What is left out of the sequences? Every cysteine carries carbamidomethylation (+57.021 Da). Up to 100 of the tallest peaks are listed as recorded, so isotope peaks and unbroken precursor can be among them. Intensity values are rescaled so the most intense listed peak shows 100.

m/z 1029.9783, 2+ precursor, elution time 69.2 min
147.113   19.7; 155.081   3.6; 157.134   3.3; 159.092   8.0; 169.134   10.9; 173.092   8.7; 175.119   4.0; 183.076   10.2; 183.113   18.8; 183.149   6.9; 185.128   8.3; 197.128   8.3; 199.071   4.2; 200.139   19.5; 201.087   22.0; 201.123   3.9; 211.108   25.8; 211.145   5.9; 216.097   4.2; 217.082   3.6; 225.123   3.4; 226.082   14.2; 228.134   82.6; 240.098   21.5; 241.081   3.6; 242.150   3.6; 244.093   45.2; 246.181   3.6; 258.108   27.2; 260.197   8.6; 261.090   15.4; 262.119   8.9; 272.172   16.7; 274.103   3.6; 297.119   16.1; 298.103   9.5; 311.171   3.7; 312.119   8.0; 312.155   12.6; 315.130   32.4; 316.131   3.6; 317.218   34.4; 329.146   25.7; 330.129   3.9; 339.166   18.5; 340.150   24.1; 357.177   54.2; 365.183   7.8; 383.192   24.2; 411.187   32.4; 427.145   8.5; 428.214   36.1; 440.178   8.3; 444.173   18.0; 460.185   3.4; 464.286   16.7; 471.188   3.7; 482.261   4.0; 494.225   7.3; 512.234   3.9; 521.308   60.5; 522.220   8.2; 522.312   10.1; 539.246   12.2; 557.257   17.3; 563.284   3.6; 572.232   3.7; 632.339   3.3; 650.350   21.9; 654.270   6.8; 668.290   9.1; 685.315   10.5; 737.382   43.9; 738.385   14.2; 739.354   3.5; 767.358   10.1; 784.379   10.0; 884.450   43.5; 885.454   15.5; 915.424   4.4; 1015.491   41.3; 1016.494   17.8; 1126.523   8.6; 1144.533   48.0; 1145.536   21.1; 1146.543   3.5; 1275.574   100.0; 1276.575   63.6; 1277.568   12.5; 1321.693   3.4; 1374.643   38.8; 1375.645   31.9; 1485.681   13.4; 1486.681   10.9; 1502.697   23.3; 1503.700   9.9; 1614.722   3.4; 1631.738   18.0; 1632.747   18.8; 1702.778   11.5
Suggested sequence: LNEAEQVMEMFSEGFGLK, probability 99%
Modifications: none
Matched intensity: 86%
Bond coverage: 16 of 17
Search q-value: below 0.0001
Protein's organism: Aliivibrio salmonicida
Measured neutral mass: 2057.942 Da
Interpreted peaks:
  147.113 y1
  173.092 internal-EA-28
  183.076 internal-EA-18
  199.071 internal-SE-18
  200.139 a2
  201.087 internal-EA
  211.108 b2-17
  216.097 internal-NE-28
  217.082 internal-SE
  226.082 internal-NE-18
  228.134 b2
  240.098 internal-EQ-18
  244.093 internal-NE
  258.108 internal-EQ
  260.197 y2
  261.090 internal-ME
  262.119 internal-GFG
  274.103 internal-SEG
  297.119 internal-NEA-18
  312.119 internal-EAE-18
  315.130 internal-NEA
  316.131 internal-NEA isotope
  317.218 y3
  329.146 internal-AEQ
  330.129 internal-EAE
  339.166 b3-18
  340.150 b3-17
  357.177 b3
  411.187 b4-17
  428.214 b4
  444.173 internal-NEAE
  464.286 y4
  521.308 y5
  522.312 y5 isotope
  539.246 b5-18
  557.257 b5
  632.339 y6-18
  650.350 y6
  668.290 b6-17
  685.315 b6
  737.382 y7
  738.385 y7 isotope
  767.358 b7-17
  784.379 b7
  884.450 y8
  885.454 y8 isotope
  915.424 b8
  1015.491 y9
  1016.494 y9 isotope
  1126.523 y10-18
  1144.533 y10
  1145.536 y10 isotope
  1146.543 y10 2nd isotope
  1275.574 y11
  1276.575 y11 isotope
  1277.568 y11 2nd isotope
  1374.643 y12
  1375.645 y12 isotope
  1485.681 y13-17
  1486.681 y13-17 isotope
  1502.697 y13
  1503.700 y13 isotope
  1614.722 y14-17
  1631.738 y14
  1632.747 y14 isotope
  1702.778 y15

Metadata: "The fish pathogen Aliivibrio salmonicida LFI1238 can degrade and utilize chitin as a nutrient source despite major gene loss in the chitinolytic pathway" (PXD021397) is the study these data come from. Sample source (organism): Aliivibrio salmonicida LFI1238. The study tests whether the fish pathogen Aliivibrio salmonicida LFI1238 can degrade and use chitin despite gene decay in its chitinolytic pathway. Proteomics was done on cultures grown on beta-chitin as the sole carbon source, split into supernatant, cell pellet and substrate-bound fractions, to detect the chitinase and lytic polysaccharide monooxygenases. Experimental condition: strain: LFI1238; medium: minimal medium with 1% beta-chitin as sole carbon source; time: mid-exponential phase. Proteolytic enzyme: trypsin. Note that the data were acquired on Q Exactive with HCD fragmentation.